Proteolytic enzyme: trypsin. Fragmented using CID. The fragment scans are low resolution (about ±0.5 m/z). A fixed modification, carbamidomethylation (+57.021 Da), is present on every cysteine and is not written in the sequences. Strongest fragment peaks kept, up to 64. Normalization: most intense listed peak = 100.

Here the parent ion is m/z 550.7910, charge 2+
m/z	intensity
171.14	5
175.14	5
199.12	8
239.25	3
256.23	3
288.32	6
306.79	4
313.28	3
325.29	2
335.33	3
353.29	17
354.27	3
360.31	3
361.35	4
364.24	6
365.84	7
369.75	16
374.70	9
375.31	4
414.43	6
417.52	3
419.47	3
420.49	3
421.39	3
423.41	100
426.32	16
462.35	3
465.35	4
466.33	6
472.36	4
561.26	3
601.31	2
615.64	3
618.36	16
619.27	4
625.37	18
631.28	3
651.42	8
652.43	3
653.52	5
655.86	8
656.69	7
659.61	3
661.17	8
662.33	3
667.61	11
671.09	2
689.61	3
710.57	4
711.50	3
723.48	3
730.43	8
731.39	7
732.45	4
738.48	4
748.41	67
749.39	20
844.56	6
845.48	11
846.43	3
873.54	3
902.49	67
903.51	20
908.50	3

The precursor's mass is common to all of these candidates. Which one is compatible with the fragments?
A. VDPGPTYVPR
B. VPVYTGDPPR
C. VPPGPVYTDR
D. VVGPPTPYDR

D, i.e. VVGPPTPYDR.

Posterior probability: 99%
Marked peaks: y1 = 175.14 | y5 = 651.42 | y6 = 748.41 | y6²⁺ = 374.70 | y7 = 845.48 | y7²⁺ = 423.41 | y8 = 902.49 | b2 = 199.12 | b3 = 256.23 | b4 = 353.29 | y6-H2O = 730.43 | b4-H2O = 335.33 | b9-H2O = 908.50 | a2 = 171.14 | a4 = 325.29 | b4 isotope = 354.27 | y5 isotope = 652.43 | y6 isotope = 749.39 | y7 isotope = 846.43 | y8 isotope = 903.51